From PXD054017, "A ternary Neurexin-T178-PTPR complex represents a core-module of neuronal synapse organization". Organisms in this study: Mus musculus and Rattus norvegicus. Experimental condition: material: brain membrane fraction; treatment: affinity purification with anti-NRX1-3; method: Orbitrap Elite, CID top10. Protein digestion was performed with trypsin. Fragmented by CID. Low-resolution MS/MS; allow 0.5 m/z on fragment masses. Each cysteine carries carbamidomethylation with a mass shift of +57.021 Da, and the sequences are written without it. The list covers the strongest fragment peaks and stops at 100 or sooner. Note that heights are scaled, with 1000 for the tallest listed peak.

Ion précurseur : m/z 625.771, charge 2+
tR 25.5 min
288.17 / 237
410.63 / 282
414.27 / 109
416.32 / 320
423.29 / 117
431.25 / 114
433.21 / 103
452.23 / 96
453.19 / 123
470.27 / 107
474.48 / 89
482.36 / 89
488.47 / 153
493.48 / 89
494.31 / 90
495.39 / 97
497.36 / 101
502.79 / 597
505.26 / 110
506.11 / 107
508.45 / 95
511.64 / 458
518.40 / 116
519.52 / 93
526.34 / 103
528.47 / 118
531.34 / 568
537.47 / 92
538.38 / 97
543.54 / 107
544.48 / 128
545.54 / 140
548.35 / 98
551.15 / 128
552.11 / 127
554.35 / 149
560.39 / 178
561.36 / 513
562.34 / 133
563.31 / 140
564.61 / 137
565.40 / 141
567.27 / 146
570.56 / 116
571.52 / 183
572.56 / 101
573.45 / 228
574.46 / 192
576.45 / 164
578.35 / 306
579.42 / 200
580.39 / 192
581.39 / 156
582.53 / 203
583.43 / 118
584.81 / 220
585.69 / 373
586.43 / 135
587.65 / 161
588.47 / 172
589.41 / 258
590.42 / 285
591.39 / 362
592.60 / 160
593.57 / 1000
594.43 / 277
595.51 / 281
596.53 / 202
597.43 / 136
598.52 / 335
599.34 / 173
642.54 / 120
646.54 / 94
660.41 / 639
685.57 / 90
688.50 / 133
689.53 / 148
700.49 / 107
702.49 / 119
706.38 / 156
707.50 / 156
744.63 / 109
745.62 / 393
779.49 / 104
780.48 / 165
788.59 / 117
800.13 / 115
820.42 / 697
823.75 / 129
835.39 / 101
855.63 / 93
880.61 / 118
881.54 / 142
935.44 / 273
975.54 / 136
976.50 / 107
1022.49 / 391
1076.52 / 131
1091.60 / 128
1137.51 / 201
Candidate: LS(+27.99)SDCEDQIR (prob. 45%) / (+27.99)-LSSDCEDQIR (prob. 45%)
The fragments leave the site open.
Neutral mass: 1249.527 Da
Marked peaks for the first candidate: 288.17 -> a3 or y2; 416.32 -> y3; 431.25 -> b4; 511.64 -> y8^2; 531.34 -> y4; 591.39 -> b5; 660.41 -> y5; 820.42 -> y6; 835.39 -> b7; 935.44 -> y7; 1022.49 -> y8; 1076.52 -> b9; 1137.51 -> y9